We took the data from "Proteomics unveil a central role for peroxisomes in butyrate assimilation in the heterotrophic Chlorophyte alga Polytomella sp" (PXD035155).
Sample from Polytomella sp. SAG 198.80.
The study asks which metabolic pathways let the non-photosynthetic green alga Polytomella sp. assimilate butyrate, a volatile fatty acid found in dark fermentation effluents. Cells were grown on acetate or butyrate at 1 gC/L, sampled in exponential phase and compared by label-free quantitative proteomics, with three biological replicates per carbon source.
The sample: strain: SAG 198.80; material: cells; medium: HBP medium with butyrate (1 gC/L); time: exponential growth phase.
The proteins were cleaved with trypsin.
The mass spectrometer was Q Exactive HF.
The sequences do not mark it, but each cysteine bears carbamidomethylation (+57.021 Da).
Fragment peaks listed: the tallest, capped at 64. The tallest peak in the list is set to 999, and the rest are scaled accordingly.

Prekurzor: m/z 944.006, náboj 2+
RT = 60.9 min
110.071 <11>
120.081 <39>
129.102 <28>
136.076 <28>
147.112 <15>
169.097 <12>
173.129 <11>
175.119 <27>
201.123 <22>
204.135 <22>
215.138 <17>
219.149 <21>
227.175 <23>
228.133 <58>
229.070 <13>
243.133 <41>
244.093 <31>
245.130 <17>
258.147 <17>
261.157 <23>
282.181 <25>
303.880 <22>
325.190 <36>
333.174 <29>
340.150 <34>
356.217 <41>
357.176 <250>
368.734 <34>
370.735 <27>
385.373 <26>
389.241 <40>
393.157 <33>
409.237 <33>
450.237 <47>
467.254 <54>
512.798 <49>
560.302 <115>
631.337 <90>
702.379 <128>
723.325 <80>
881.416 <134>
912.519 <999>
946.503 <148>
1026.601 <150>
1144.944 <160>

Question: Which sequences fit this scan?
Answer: INELFNMLPLAANIEGK (99%)

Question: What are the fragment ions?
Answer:
Imm-F: 120.081
y1-H2O: 129.102
y1: 147.112
y2: 204.135
int(EL-CO): 215.138
b2: 228.133
int(EL): 243.133
int(NE): 244.093
int(ML): 245.130
int(LF): 261.157
int(PLA): 282.181
y3: 333.174
b3-NH3: 340.150
b3: 357.176
int(FNM): 393.157
y5: 560.302
y6: 631.337
y7: 702.379
y9: 912.519

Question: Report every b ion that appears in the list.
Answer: b2 and b3.

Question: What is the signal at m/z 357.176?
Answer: m/z 357.176 = b3; the first 3 residues (INE), charge 1+.

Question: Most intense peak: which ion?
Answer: The signal at m/z 912.519 is annotated y9: the last 9 residues (PLAANIEGK), charge 1+.

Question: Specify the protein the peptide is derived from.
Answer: Serine/threonine-protein phosphatase (PPAR00522_LOCUS13700, A0A7S0V3D6, Polytomella parva), residues 705 to 721.